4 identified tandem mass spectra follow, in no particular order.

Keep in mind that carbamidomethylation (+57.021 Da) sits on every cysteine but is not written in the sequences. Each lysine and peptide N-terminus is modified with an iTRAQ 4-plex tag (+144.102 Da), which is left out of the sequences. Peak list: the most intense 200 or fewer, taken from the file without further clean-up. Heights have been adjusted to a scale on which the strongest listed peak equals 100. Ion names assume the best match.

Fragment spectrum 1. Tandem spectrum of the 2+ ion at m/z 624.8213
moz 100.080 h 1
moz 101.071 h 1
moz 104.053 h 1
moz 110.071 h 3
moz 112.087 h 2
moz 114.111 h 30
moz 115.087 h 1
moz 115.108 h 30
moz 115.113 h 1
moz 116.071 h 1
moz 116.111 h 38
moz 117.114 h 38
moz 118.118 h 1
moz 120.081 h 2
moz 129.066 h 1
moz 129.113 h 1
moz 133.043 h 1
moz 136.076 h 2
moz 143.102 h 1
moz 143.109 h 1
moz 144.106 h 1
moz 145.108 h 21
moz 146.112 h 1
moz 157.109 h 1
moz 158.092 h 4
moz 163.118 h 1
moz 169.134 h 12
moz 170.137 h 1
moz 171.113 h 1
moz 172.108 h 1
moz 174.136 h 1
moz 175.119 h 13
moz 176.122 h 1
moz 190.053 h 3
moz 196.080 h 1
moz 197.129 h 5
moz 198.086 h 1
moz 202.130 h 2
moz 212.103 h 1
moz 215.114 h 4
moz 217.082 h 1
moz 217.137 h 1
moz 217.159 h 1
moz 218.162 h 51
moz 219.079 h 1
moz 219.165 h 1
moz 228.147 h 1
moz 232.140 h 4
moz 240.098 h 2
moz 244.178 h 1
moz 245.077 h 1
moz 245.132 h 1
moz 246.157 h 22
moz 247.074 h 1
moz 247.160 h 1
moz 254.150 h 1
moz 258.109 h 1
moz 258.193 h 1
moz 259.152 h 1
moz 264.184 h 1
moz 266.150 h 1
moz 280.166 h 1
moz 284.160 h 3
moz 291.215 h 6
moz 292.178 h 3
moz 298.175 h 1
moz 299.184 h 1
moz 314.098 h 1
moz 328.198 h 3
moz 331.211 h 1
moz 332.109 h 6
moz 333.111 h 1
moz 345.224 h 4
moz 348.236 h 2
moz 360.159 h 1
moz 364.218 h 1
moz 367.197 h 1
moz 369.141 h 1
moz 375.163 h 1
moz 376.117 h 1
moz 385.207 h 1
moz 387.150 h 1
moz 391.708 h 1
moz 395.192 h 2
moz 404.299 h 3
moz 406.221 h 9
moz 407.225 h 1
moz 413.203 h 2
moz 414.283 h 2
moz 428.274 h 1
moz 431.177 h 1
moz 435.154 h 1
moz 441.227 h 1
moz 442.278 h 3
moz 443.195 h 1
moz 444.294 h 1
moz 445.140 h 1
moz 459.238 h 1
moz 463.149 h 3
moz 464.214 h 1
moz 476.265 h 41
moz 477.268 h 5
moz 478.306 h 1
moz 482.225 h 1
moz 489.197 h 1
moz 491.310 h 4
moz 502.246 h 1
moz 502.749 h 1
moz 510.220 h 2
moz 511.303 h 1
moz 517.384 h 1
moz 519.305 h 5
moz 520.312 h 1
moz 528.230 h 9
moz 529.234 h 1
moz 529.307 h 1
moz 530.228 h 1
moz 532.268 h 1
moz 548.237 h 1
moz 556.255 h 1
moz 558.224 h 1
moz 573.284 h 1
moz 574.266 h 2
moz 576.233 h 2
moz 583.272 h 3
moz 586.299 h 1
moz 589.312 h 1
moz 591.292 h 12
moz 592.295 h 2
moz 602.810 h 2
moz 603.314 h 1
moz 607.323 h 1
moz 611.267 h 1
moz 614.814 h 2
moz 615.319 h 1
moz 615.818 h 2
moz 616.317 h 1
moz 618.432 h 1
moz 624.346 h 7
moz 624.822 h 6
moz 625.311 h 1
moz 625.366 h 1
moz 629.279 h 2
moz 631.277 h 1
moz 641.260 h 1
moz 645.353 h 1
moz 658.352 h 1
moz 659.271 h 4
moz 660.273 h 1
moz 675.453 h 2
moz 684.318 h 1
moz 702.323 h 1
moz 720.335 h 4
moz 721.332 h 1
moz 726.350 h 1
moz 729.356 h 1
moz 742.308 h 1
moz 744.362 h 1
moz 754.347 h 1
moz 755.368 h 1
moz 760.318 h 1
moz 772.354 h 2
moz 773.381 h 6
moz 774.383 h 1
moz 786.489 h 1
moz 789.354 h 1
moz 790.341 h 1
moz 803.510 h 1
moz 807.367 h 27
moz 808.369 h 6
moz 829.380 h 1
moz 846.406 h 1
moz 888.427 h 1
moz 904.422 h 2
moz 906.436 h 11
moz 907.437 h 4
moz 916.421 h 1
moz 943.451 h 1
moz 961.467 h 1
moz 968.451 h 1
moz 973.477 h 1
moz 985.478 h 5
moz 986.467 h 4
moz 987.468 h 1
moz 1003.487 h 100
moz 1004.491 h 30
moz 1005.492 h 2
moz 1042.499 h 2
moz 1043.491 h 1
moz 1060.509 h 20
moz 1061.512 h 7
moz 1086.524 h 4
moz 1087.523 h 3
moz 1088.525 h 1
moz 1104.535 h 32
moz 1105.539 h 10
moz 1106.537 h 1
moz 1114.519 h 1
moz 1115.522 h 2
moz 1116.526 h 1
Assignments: 104.053: immonium M | 112.087: immonium R-17 | 114.111: tag reporter | 115.108: tag reporter | 115.113: tag reporter | 116.111: tag reporter | 117.114: tag reporter | 118.118: tag reporter iso1 | 129.113: immonium R | 145.108: whole tag | 146.112: whole tag iso1 | 157.109: y1-18 | 158.092: y1-17 | 169.134: int(PV-28) | 170.137: int(PV-28) iso1 | 171.113: int(LG) | 175.119: y1 | 176.122: y1 iso1 | 197.129: int(PV) | 215.114: y2-17 | 217.082: int(SE) | 217.137: int(ML-28) | 218.162: a1 | 219.079: int(DM-28) | 219.165: a1 iso1 | 232.140: y2 | 245.077: int(ED) | 245.132: int(ML) | 246.157: b1 | 247.074: int(DM) | 247.160: b1 iso1 | 266.150: int(PVS-18) | 284.160: int(PVS) | 314.098: int(SED-18) | 328.198: y3-17 | 332.109: int(SED) | 333.111: int(SED) iso1 | 345.224: y3 | 360.159: int(DML) | 376.117: int(EDM) | 413.203: int(PVSE) | 414.283: a3 | 431.177: int(VSED) | 442.278: b3 | 459.238: y4-17 | 463.149: int(SEDM) | 476.265: y4 | 477.268: y4 iso1 | 502.246: y9^2+ | 502.749: y9^2+ iso1 | 511.303: b4-18 | 528.230: int(PVSED) | 529.234: int(PVSED) iso1 | 529.307: b4 | 573.284: y5-18 | 574.266: y5-17 | 591.292: y5 | 592.295: y5 iso1 | 615.818: precursor-18^2+ | 616.317: precursor-18^2+ iso1 | 624.822: precursor^2+ | 658.352: b5 | 659.271: int(PVSEDM) | 660.273: int(PVSEDM) iso1 | 702.323: y6-18 | 720.335: y6 | 721.332: y6 iso1 | 755.368: b6-18 | 773.381: b6 | 774.383: b6 iso1 | 789.354: y7-18 | 790.341: y7-17 | 807.367: y7 | 808.369: y7 iso1 | 888.427: y8-18 | 904.422: b7 | 906.436: y8 | 907.437: y8 iso1 | 985.478: y9-18 | 986.467: y9-17 | 987.468: y9-17 iso1 | 1003.487: y9 | 1004.491: y9 iso1 | 1005.492: y9 iso2
Best match: TPVSEDMLGR, probability 99%
Precursor mass error: -1.7 ppm | Precursor neutral mass: 1247.628 Da | Order not shown by the fragments: none

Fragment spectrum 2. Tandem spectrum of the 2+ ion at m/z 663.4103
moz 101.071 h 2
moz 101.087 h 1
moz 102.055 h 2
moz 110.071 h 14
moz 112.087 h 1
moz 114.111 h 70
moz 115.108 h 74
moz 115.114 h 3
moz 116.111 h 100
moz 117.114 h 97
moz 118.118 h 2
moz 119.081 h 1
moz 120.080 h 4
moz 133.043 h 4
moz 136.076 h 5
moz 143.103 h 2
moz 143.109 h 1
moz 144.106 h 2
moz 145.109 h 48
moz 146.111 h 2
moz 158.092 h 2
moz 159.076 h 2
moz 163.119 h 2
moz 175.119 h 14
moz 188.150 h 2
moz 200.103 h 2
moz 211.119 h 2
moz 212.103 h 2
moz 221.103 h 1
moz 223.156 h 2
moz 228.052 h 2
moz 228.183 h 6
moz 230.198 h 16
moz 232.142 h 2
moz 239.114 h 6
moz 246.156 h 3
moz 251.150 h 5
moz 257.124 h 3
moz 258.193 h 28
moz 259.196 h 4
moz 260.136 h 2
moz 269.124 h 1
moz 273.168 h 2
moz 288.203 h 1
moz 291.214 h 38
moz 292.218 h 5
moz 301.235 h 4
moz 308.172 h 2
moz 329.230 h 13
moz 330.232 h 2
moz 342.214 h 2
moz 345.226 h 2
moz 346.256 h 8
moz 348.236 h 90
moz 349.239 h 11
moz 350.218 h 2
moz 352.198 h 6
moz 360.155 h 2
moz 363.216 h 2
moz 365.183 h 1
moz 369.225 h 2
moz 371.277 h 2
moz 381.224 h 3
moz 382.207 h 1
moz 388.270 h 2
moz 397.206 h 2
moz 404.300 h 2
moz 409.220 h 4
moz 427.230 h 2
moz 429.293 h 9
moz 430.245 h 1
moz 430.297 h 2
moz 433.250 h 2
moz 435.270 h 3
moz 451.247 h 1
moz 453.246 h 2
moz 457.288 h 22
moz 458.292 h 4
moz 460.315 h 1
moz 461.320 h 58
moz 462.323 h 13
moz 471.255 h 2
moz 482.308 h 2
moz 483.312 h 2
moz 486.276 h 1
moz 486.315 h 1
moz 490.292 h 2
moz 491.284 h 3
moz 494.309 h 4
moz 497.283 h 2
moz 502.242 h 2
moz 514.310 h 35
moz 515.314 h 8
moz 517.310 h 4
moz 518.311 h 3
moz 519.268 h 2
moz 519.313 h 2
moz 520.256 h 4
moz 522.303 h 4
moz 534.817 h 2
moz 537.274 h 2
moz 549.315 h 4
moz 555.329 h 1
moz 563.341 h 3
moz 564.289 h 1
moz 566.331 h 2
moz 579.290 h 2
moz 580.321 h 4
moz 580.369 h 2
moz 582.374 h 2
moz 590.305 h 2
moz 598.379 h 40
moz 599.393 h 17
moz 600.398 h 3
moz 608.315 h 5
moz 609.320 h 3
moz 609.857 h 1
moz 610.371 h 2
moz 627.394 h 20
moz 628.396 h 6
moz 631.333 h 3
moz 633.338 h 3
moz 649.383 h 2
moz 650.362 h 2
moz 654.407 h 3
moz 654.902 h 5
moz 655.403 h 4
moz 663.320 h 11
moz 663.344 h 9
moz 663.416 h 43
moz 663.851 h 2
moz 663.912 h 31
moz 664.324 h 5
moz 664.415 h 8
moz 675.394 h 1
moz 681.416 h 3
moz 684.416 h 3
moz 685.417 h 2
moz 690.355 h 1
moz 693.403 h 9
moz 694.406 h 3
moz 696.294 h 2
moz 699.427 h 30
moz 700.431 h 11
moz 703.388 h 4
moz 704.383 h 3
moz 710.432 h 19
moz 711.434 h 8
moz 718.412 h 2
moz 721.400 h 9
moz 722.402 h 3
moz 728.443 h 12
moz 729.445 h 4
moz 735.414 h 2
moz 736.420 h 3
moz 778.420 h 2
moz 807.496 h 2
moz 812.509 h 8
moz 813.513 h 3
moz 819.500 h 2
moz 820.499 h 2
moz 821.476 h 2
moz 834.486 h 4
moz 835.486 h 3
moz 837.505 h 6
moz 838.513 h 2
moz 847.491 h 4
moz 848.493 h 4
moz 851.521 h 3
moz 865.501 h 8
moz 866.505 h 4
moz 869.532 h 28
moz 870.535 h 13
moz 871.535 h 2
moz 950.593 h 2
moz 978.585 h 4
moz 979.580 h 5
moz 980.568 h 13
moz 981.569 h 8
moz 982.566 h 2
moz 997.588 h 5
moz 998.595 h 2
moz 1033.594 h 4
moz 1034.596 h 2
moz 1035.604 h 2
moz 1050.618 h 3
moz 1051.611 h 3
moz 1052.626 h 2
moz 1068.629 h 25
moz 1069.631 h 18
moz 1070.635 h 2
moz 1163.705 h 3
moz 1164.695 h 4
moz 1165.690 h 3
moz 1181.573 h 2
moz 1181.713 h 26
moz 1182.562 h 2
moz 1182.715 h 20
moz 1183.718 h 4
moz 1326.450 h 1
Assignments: 101.071: immonium Q | 110.071: immonium H | 114.111: tag reporter | 115.108: tag reporter | 115.114: tag reporter | 116.111: tag reporter | 117.114: tag reporter | 118.118: tag reporter iso1 | 145.109: whole tag | 146.111: whole tag iso1 | 200.103: int(AQ) | 211.119: int(TH-28) | 221.103: int(TH-18) | 223.156: int(HL-28) | 230.198: a1 | 239.114: int(TH) | 251.150: int(HL) | 257.124: int(AQG) | 258.193: b1 | 259.196: b1 iso1 | 291.214: y1 | 292.218: y1 iso1 | 301.235: a2 | 308.172: int(HLG) | 329.230: b2 | 330.232: b2 iso1 | 348.236: y2 | 349.239: y2 iso1 | 350.218: y5^2+ | 352.198: int(LTH) | 409.220: int(GLTH) | 429.293: a3 | 430.297: a3 iso1 | 433.250: b7^2+ | 435.270: y7^2+ | 457.288: b3 | 458.292: b3 iso1 | 461.320: y3 | 462.323: y3 iso1 | 486.315: a4 | 490.292: y8-18^2+ | 497.283: b4-17 | 514.310: b4 | 515.314: b4 iso1 | 534.817: y9^2+ | 580.369: y4-18 | 598.379: y4 | 610.371: b5-17 | 627.394: b5 | 628.396: b5 iso1 | 654.407: precursor-18^2+ | 654.902: precursor-17^2+ | 655.403: precursor-17^2+ iso1 | 681.416: y5-18 | 699.427: y5 | 700.431: y5 iso1 | 710.432: b6-18 | 711.434: b6-18 iso1 | 728.443: b6 | 729.445: b6 iso1 | 812.509: y6 | 813.513: y6 iso1 | 837.505: a7 | 838.513: a7 iso1 | 847.491: b7-18 | 848.493: b7-18 iso1 | 851.521: y7-18 | 865.501: b7 | 866.505: b7 iso1 | 869.532: y7 | 870.535: y7 iso1 | 871.535: y7 iso2 | 950.593: a8 | 978.585: b8 | 979.580: y8-18 | 980.568: y8-17 | 981.569: y8-17 iso1 | 982.566: y8-17 iso2 | 997.588: y8 | 998.595: y8 iso1 | 1050.618: y9-18 | 1068.629: y9 | 1069.631: y9 iso1 | 1070.635: y9 iso2
Best match: LAQGLTHLGK, probability 99%
Precursor mass error: -0.8 ppm | Source protein: 26S proteasome non-ATPase regulatory subunit 2 (Psmd2, Q8VDM4) | Residues: 764-773 | Protein's organism: Mus musculus | Precursor neutral mass: 1324.806 Da | Order not shown by the fragments: none

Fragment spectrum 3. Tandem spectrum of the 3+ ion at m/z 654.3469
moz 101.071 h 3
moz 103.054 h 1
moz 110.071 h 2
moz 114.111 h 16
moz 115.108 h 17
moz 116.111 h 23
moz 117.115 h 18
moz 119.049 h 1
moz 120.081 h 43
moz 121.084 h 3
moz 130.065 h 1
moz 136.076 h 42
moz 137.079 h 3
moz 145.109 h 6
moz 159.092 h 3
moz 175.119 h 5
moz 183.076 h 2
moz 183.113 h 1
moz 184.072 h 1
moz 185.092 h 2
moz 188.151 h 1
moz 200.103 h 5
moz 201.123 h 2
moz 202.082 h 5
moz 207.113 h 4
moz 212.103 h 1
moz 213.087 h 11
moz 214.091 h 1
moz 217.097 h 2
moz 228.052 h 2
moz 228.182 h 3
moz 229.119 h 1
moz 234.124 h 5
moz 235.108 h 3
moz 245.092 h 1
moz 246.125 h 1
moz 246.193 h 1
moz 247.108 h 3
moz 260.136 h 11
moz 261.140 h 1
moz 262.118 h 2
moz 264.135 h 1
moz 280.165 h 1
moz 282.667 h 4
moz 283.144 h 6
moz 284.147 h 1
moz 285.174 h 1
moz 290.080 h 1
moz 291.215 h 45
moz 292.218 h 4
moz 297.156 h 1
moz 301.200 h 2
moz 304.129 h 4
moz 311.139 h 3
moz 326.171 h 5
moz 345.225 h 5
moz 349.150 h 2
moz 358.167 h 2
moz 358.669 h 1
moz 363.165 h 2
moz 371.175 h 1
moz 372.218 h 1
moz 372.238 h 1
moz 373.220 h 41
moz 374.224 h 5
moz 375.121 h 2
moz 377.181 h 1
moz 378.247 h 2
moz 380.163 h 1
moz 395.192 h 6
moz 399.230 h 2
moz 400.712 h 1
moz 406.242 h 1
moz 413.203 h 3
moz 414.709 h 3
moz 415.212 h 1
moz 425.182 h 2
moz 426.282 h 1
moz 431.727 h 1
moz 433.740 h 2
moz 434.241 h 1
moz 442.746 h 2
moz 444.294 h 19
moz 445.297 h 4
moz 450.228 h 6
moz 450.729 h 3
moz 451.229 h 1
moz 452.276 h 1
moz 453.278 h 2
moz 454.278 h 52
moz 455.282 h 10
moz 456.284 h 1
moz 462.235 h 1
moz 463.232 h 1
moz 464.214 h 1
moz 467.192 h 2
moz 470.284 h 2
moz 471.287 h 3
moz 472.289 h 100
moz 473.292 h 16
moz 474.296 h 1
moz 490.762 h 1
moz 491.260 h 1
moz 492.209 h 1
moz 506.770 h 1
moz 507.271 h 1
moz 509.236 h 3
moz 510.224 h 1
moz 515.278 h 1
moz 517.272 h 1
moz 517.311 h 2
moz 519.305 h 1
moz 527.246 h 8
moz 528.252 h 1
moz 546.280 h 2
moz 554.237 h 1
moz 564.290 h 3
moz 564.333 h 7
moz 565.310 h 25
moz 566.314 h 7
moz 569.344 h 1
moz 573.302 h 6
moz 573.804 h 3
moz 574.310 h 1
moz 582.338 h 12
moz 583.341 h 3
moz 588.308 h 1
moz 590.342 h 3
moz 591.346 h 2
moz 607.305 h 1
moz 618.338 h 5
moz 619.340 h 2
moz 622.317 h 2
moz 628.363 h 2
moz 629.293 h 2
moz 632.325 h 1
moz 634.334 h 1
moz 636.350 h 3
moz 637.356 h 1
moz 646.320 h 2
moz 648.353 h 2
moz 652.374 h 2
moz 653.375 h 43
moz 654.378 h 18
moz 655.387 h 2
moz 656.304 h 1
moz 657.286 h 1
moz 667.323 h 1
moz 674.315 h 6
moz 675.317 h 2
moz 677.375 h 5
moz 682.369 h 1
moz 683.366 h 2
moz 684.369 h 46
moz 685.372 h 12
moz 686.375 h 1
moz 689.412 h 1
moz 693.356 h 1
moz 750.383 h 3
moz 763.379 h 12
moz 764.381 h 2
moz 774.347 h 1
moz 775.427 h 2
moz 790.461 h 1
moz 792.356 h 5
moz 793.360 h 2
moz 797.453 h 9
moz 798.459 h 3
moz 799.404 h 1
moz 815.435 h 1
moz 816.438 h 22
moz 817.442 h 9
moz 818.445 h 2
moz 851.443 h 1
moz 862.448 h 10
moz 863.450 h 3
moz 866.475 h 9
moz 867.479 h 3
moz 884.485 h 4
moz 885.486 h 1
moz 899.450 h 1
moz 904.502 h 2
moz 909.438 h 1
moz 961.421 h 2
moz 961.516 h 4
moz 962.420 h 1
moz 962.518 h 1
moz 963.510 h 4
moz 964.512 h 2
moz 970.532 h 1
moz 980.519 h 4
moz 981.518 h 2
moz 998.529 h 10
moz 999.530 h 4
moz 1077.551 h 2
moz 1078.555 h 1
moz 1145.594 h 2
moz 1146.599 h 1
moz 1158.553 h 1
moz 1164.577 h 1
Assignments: 101.071: immonium Q | 114.111: tag reporter | 115.108: tag reporter | 116.111: tag reporter | 117.115: tag reporter | 120.081: immonium F | 121.084: immonium F iso1 | 136.076: immonium Y | 137.079: immonium Y iso1 | 145.109: whole tag | 183.113: int(LS-18) | 184.072: int(SN-18) | 185.092: int(PD-28) | 200.103: int(AQ) | 201.123: int(LS) | 202.082: int(SN) | 207.113: int(YA-28) | 213.087: int(PD) | 214.091: int(PD) iso1 | 229.119: int(DL) | 234.124: int(NF-28) | 235.108: int(YA) | 260.136: b1 | 261.140: b1 iso1 | 262.118: int(NF) | 283.144: int(FY-28) | 284.147: int(FY-28) iso1 | 291.215: y1 | 292.218: y1 iso1 | 311.139: int(FY) | 326.171: int(PDL) | 345.225: a2 | 349.150: int(SNF) | 363.165: int(YAQ) | 373.220: b2 | 374.224: b2 iso1 | 413.203: int(PDLS) | 425.182: int(NFY) | 444.294: a3 | 445.297: a3 iso1 | 454.278: y2 | 455.282: y2 iso1 | 456.284: y2 iso2 | 462.235: int(LSNF) | 472.289: b3 | 473.292: b3 iso1 | 474.296: b3 iso2 | 527.246: int(PDLSN) | 528.252: int(PDLSN) iso1 | 565.310: y3-17 | 566.314: y3-17 iso1 | 569.344: b4 | 582.338: y3 | 583.341: y3 iso1 | 636.350: y4-17 | 637.356: y4-17 iso1 | 674.315: int(PDLSNF) | 675.317: int(PDLSNF) iso1 | 684.369: b5 | 685.372: b5 iso1 | 686.375: b5 iso2 | 797.453: b6 | 798.459: b6 iso1 | 799.404: y5-17 | 816.438: y5 | 817.442: y5 iso1 | 818.445: y5 iso2 | 866.475: b7-18 | 867.479: b7-18 iso1 | 884.485: b7 | 885.486: b7 iso1 | 963.510: y6 | 964.512: y6 iso1 | 970.532: a8 | 980.519: b8-18 | 981.518: b8-18 iso1 | 998.529: b8 | 999.530: b8 iso1 | 1077.551: y7 | 1078.555: y7 iso1 | 1145.594: b9 | 1146.599: b9 iso1 | 1164.577: y8
Best match: DLVPDLSNFYAQYK, probability 99%
Precursor mass error: +0.2 ppm | Source protein: Succinate dehydrogenase [ubiquinone] iron-sulfur subunit, mitochondrial (Sdhb, Q9CQA3) | Residues: 140-153 | Protein's organism: Mus musculus | Precursor neutral mass: 1960.019 Da | Order not shown by the fragments: Y10-A11

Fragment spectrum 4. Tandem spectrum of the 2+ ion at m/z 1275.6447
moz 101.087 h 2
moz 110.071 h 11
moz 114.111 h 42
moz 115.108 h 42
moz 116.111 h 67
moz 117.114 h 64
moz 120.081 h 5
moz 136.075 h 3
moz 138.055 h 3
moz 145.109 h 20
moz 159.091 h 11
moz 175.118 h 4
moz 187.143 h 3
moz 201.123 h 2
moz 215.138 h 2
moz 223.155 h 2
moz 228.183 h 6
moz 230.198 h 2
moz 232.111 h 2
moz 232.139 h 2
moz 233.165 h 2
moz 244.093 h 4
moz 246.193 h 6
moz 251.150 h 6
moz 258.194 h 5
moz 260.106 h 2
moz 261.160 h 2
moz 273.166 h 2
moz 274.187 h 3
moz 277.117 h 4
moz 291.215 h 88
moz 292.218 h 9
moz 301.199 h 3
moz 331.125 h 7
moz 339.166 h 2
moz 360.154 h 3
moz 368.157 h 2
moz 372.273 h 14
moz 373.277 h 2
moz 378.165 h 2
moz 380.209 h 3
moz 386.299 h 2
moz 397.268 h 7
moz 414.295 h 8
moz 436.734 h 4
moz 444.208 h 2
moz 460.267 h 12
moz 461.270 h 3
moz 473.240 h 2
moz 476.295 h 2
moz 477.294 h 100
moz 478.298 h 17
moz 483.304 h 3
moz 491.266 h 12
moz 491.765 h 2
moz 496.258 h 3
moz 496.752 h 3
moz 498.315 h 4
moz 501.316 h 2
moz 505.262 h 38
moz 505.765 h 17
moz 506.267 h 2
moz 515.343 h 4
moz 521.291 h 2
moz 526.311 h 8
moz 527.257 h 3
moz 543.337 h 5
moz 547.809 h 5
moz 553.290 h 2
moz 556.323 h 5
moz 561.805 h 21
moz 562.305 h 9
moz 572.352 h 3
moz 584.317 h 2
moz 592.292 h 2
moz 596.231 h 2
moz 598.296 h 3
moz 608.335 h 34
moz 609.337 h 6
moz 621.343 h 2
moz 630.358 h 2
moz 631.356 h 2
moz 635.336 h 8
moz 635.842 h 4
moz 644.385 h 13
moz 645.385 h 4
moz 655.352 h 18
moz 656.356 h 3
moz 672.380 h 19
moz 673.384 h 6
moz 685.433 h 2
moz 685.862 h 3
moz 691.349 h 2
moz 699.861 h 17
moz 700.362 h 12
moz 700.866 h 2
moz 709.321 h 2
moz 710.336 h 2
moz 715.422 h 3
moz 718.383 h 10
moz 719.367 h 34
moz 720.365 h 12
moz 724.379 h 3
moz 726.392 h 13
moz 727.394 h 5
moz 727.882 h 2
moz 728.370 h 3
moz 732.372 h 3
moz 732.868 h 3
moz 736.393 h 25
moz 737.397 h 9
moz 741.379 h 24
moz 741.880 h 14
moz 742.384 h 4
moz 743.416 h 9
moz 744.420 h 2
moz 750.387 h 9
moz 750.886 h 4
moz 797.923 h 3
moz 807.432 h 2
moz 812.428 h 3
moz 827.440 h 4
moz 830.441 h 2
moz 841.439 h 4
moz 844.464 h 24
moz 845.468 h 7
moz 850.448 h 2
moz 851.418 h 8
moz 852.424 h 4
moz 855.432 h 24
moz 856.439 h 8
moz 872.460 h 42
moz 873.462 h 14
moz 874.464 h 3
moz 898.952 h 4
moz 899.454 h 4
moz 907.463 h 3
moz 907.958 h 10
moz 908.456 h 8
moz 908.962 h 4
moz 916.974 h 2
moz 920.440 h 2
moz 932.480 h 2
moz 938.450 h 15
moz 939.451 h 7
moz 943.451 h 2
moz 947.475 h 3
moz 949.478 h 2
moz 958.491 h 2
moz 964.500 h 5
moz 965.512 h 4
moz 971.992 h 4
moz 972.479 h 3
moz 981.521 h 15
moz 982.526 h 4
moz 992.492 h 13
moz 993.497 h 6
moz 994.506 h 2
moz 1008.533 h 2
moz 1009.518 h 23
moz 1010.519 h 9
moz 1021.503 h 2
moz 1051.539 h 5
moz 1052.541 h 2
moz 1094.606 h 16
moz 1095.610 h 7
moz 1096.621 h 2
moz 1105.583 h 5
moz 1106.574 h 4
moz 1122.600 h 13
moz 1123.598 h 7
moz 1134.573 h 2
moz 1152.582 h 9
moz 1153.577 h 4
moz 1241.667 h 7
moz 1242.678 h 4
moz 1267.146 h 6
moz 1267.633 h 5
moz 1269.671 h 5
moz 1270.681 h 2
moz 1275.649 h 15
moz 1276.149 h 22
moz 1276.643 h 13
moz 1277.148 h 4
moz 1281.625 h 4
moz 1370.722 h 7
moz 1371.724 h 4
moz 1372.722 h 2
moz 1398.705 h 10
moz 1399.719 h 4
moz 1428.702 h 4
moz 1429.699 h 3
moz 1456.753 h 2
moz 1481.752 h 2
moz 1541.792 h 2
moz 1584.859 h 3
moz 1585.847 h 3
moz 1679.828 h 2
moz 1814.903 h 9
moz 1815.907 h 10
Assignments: 110.071: immonium H | 114.111: tag reporter | 115.108: tag reporter | 116.111: tag reporter | 117.114: tag reporter | 120.081: immonium F | 145.109: whole tag | 159.091: immonium W | 187.143: int(TL-28) | 201.123: int(LS) | 215.138: int(TL) | 223.155: int(HL-28) | 230.198: a1 | 232.111: int(QM-28) | 233.165: int(LF-28) | 244.093: int(DQ) | 251.150: int(HL) | 258.194: b1 | 260.106: int(QM) | 261.160: int(LF) | 274.187: y1-17 | 277.117: int(FE) | 291.215: y1 | 292.218: y1 iso1 | 331.125: int(SDQ) | 360.154: int(FET-18) | 378.165: int(FET) | 386.299: a2 | 397.268: b2-17 | 414.295: b2 | 444.208: int(LSDQ) | 460.267: y2-17 | 461.270: y2-17 iso1 | 477.294: y2 | 478.298: y2 iso1 | 515.343: a3 | 526.311: b3-17 | 543.337: b3 | 608.335: y3 | 609.337: y3 iso1 | 635.336: b9^2+ | 635.842: b9^2+ iso1 | 644.385: a4 | 645.385: a4 iso1 | 655.352: b4-17 | 656.356: b4-17 iso1 | 672.380: b4 | 673.384: b4 iso1 | 691.349: b10-17^2+ | 699.861: b10^2+ | 700.362: b10^2+ iso1 | 700.866: b10^2+ iso2 | 715.422: a5 | 718.383: y4-18 | 719.367: y4-17 | 720.365: y4-17 iso1 | 726.392: b5-17 | 727.394: b5-17 iso1 | 736.393: y4 | 737.397: y4 iso1 | 741.379: b11-18^2+ | 741.880: b11-18^2+ iso1 | 742.384: b11-18^2+ iso2 | 743.416: b5 | 744.420: b5 iso1 | 750.387: b11^2+ | 750.886: b11^2+ iso1 | 797.923: b12-18^2+ | 841.439: b13-18^2+ | 844.464: a6 | 845.468: a6 iso1 | 850.448: b13^2+ | 851.418: y5 | 852.424: y5 iso1 | 855.432: b6-17 | 856.439: b6-17 iso1 | 872.460: b6 | 873.462: b6 iso1 | 874.464: b6 iso2 | 898.952: b14-18^2+ | 899.454: b14-18^2+ iso1 | 907.958: b14^2+ | 908.456: b14^2+ iso1 | 908.962: b14^2+ iso2 | 920.440: y6-18 | 938.450: y6 | 939.451: y6 iso1 | 971.992: b15^2+ | 981.521: a7 | 982.526: a7 iso1 | 992.492: b7-17 | 993.497: b7-17 iso1 | 994.506: b7-17 iso2 | 1009.518: b7 | 1010.519: b7 iso1 | 1051.539: y7 | 1052.541: y7 iso1 | 1094.606: a8 | 1095.610: a8 iso1 | 1096.621: a8 iso2 | 1105.583: b8-17 | 1122.600: b8 | 1123.598: b8 iso1 | 1134.573: y8-18 | 1152.582: y8 | 1153.577: y8 iso1 | 1267.146: precursor-17^2+ | 1269.671: b9 | 1270.681: b9 iso1 | 1275.649: precursor^2+ | 1276.149: precursor^2+ iso1 | 1276.643: precursor^2+ iso2 | 1277.148: precursor^2+ iso3 | 1281.625: y9 | 1370.722: a10 | 1371.724: a10 iso1 | 1372.722: a10 iso2 | 1398.705: b10 | 1399.719: b10 iso1 | 1428.702: y10 | 1429.699: y10 iso1 | 1481.752: b11-18 | 1541.792: y11 | 1814.903: b14 | 1815.907: b14 iso1
Best match: LREEAEHLFETLSDQMWK, probability 99%
Precursor mass error: -3.1 ppm | Source protein: Tektin-5 (Tekt5, G5E8A8) | Residues: 317-334 | Protein's organism: Mus musculus | Precursor neutral mass: 2549.275 Da | Order not shown by the fragments: none

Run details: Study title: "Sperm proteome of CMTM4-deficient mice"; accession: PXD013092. The biological material was derived from Mus musculus. Recorded for this sample: material: sperm; itraq mix: Cmtm4 knockout and wild type. The proteins had been digested by trypsin. For these measurements the instrument was Q Exactive.